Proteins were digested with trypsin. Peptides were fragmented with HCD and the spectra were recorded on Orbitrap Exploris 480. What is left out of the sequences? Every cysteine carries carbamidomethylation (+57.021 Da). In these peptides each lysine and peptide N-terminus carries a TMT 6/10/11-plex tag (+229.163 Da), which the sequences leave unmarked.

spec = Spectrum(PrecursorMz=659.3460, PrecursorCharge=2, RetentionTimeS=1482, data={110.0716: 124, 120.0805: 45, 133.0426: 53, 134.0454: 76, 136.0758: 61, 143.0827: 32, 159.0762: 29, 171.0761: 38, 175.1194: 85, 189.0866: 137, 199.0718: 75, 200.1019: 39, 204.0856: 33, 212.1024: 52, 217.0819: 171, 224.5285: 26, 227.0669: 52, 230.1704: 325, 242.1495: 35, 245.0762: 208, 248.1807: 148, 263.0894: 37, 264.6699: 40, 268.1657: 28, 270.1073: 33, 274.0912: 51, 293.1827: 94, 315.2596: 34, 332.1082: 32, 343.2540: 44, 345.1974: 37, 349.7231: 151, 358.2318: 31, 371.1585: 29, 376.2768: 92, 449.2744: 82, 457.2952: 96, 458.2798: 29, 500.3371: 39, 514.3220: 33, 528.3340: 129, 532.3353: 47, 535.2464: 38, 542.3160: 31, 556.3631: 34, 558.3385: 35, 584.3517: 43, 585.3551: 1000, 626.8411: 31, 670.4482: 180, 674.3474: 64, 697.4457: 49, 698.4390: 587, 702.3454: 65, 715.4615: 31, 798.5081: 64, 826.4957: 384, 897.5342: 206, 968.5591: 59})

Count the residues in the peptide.
11 residues.

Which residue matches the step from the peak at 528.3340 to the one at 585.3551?
Observed difference: 57.0211. Matching residue: glycine (G). Residue mass: 57.0215.

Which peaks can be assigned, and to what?
y1 +D = 134.0454, y2 +E = 263.0894, b1 +L = 343.2540, b2 +N = 457.2952, b3 +A = 528.3340, b4 +G = 585.3551, b5 +L = 698.4390, b6 +Q = 826.4957, b7 +A = 897.5342, y2-H2O = 245.0762, y3-H2O = 332.1082, a1 = 315.2596, a3 = 500.3371, a5 = 670.4482, a6 = 798.5081, internal AA = 143.0827, internal AS = 159.0762, internal SE-CO = 189.0866, internal SE-H2O = 199.0718, internal QA = 200.1019, internal SE = 217.0819, internal LQ = 242.1495, tag ion = 230.1704

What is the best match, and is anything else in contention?
LNAGLQAASED
Conf.: 0.99
Alternative assignments: nothing close

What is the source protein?
Retinol-binding protein 3 (RBP3, P10745), residues 372 to 382.

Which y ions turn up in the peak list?
y1 and y2.